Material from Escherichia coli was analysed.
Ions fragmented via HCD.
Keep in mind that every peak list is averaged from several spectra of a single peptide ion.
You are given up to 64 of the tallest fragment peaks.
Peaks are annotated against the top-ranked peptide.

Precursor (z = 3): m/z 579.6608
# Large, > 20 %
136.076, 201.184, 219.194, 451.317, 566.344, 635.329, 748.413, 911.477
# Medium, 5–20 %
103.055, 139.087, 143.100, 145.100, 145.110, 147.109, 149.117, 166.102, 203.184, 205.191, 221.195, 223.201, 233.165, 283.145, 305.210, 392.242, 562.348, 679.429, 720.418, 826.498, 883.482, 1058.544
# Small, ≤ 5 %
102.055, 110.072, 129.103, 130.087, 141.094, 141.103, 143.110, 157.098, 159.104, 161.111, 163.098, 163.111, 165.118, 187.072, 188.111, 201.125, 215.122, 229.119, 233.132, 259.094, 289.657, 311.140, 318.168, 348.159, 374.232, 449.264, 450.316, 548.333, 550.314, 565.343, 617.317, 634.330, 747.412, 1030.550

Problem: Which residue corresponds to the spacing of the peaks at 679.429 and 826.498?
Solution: Gap of 147.069 observed, consistent with residue mass 147.068 for phenylalanine (F).

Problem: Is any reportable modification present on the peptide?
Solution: Yes, the peptide has an iTRAQ 8-plex tag on the N-terminus and an iTRAQ 8-plex tag on K10.

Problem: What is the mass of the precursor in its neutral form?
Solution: 1735.961 Da, obtained as 3 × (m/z − 1.00728).

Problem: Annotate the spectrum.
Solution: y1 (451.317), y2 (566.344), y3 (679.429), y4 (826.498), b1 (392.242), b2 (449.264), b4 (635.329), b5 (748.413), b6 (911.477), b7 (1058.544), y2-H2O (548.333), b4-H2O (617.317), a3 (550.314), a5 (720.418), a6 (883.482), a7 (1030.550), int(GE) (187.072), int(ID-CO) (201.125), int(ID) (229.119), int(YF-CO) (283.145), int(YF) (311.140), immonium E (102.055), immonium Y (136.076), intact tag (305.210)

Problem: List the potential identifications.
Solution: [iTRAQ8plex]-SGEGLYFIDK[iTRAQ8plex]
Certainty: near certain, 99%

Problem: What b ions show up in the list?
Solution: b1, b2, b4, b5, b6 and b7.

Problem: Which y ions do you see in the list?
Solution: y1, y2, y3 and y4.

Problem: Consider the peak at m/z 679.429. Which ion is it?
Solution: The m/z 679.429 peak is y3, meaning the last 3 residues (IDK), charge 1+.